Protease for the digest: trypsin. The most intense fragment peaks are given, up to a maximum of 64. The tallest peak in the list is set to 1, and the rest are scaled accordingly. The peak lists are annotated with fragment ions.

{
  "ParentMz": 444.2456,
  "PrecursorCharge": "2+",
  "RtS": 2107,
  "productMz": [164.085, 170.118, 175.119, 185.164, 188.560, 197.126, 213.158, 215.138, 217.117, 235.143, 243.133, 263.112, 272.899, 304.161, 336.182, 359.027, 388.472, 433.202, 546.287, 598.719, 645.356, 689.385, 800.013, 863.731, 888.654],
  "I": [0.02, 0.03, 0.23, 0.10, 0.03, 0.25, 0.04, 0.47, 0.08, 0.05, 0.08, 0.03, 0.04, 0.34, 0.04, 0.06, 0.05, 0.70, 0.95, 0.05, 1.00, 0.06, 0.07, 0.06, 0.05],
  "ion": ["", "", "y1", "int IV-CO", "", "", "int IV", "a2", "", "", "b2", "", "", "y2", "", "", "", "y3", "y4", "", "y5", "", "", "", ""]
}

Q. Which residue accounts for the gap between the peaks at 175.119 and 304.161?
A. Peak-to-peak difference 129.042; matches glutamate (E), residue mass 129.043.

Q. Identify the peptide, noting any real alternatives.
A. EIVIEER (99%)

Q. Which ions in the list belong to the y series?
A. y1, y2, y3, y4 and y5.

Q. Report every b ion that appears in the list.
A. b2.

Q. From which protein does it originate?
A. Methylthioribose-1-phosphate isomerase (At2g05830, Q9ZUG4), residues 299 to 305; number of other genes with the same peptide: 4.

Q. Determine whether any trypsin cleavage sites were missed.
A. Zero missed sites.